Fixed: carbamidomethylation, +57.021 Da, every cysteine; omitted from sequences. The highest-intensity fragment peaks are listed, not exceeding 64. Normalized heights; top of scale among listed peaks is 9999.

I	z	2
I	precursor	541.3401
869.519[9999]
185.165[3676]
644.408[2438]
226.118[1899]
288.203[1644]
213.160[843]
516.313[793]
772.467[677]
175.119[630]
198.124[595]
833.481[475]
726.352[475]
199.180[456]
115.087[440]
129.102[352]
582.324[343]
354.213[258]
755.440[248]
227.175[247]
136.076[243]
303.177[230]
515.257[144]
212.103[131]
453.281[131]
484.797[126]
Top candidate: IVPQKVEIR
Match probability: 99%
PTMs: none; Chemical formula: C49H88N14O13; Theoretical neutral mass: 1080.6655 Da; Precursor mass error: +0.1 ppm; Intensity explained: 88%; Backbone bonds with an ion: 7 of 8; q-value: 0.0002; Precursor neutral mass: 1080.666 Da
Ion assignments: y1 +R = 175.119; y2 +I = 288.203; y4 +VE = 516.313; y5 +K = 644.408; y6 +Q = 772.467; y7 +P = 869.519; y8 2+ +V = 484.797; b2 +IV = 213.160; y6-NH3 = 755.440; a2 = 185.165; internal PQ-CO = 198.124; internal PQ = 226.118; internal PQK = 354.213; internal VPQK = 453.281; internal PQKVE = 582.324

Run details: The sample was prepared from Mus musculus. The protease used was trypsin. What were the spectra measured on? Q Exactive HF. These are deconvoluted peaks, so an ion of higher charge, the precursor included, can appear at its 1+ m/z.